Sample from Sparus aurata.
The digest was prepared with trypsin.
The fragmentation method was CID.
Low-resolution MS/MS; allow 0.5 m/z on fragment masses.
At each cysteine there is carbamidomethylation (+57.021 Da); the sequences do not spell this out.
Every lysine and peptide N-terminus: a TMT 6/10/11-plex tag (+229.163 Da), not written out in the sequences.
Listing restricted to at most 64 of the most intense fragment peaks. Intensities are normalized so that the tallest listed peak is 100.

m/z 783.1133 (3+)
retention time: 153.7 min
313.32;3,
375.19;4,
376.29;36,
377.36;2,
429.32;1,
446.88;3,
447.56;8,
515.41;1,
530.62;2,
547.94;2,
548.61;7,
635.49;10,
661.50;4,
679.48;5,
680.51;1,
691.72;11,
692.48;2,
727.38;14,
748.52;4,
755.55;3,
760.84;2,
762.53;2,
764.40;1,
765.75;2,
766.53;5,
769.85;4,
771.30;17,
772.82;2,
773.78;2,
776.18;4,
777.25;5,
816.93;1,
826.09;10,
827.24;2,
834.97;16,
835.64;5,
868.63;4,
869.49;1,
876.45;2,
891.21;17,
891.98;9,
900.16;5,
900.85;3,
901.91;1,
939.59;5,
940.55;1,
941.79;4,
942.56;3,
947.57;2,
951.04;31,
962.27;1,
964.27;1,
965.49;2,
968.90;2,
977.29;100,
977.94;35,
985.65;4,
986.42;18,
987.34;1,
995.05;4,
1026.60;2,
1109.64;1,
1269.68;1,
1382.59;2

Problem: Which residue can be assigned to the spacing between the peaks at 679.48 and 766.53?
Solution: Gap of 87.05 observed, consistent with residue mass 87.03 for serine (S).

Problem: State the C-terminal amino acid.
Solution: The residue is lysine (K).

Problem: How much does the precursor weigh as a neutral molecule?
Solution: The value is 2346.318 Da, the product of (m/z − 1.00728) and 3.

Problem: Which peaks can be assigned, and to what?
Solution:
y1 376.29
y1 iso1 377.36
y2 447.56
y3 548.61
b10++ 635.49
y4 679.48
y4 iso1 680.51
b11++ 691.72
b12++ 727.38
y5-H2O 748.52
b5 755.55
y5 766.53
parent-H2O+++ 777.25
b14-H2O++ 826.09
b14++ 834.97
b6 868.63
b6 iso1 869.49
b7 939.59
b7 iso1 940.55
b16++ 951.04
b17-H2O++ 977.94
b17++ 986.42

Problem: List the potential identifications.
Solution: AVELLLASNEIAQSMTAK
Confidence in the match: 0.99

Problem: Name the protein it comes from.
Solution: 2-amino-3-ketobutyrate coenzyme A ligase, mitochondrial (GCAT, A0A671YMF8), residues 315 to 332.

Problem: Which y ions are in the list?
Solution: y1, y2, y3, y4 and y5.